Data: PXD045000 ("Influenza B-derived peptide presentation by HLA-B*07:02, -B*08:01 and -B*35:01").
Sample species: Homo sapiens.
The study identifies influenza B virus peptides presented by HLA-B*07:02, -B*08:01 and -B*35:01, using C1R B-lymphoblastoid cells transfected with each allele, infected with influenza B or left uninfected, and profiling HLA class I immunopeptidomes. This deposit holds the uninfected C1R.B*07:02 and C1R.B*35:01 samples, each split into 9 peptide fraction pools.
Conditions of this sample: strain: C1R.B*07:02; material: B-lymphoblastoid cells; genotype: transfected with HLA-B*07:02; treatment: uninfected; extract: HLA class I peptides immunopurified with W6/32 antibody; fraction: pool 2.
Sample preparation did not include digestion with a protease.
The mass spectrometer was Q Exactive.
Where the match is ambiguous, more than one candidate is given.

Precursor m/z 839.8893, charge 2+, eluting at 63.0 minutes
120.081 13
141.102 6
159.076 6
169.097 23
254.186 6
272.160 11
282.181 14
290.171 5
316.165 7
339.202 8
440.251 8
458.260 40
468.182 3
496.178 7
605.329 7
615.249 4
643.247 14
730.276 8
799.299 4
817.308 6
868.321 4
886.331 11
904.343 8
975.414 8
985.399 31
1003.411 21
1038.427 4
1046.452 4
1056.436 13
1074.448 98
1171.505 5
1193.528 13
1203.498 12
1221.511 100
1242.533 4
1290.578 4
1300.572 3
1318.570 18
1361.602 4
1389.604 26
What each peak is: y3+ 290.171, y5+ 458.260, y6+ 605.329, b2+ 159.076, b11+ 1074.448, b12+ 1221.511, b13+ 1318.570, b14+ 1389.604, y3-H2O+ 272.160, y5-H2O+ 440.251, b11-H2O+ 1056.436, b12-H2O+ 1203.498, a11+ 1046.452, a14+ 1361.602, int(PA-CO) 141.102, int(PA) 169.097, int(FPA) 316.165, imm. F 120.081
Peptide call: SAVCLPSADDDFPAGTL (fairly confident)
Chemical formula: C72H111N17O27S
Precursor error: +5.0 ppm
Share of listed intensity explained: 68%
Bonds covered: 5 of 16